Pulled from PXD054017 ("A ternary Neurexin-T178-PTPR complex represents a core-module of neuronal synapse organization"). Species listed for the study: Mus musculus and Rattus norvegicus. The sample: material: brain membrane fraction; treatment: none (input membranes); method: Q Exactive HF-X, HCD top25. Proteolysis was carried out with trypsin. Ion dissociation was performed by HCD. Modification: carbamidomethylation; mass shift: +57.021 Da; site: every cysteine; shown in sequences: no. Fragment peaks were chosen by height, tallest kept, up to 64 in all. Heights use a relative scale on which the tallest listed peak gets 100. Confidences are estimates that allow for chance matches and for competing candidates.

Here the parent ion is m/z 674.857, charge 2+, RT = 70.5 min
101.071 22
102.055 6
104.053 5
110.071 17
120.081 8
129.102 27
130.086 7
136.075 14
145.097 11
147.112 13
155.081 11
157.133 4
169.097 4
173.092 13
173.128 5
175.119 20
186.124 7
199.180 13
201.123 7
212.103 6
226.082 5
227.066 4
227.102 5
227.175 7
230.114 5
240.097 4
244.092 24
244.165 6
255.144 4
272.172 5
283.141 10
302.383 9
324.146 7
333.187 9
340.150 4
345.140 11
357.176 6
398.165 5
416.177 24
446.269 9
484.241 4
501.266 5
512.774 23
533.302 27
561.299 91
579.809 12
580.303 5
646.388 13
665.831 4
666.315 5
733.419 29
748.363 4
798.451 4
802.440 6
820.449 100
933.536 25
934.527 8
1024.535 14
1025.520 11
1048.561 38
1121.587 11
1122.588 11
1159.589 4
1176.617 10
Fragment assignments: 175.12 [y(1)]; 333.19 [y(3)]; 446.27 [y(4)]; 533.30 [y(5)]; 646.39 [y(6)]; 733.42 [y(7)]; 820.45 [y(8)]; 933.54 [y(9)]; 1048.56 [y(10)]; 1176.62 [y(11)]; 173.09 [b(2)]; 416.18 [b(4)]; 802.44 [y(8)-18]; 1159.59 [y(11)-17]; 579.81 [y(11)-18^2+]; 580.30 [y(11)-17^2+]; 155.08 [b(2)-18]; 283.14 [b(3)-18]; 398.17 [b(4)-18]; 145.10 [a(2)]; 173.13 [int IS-28]; 201.12 [int IS]; 212.10 [int TQ-18]; 230.11 [int TQ]; 244.09 [int QD]; 345.14 [int TQD]; 357.18 [int QDI]; 101.07 [imm. Q]; 934.53 [y(9) isotope]
Proposed peptide: ATQDISSLSLSAR (99%)
Mods: none
Formula: C55H97N17O22
Calculated monoisotopic mass: 1347.6994 Da
Share of listed intensity explained: 56%
Protein match: Angiomotin (Amot, Q8VHG2)
Organism: Mus musculus
Neutral mass: 1347.699 Da
Order not fixed by the main ion series: A1-T2, S11-A12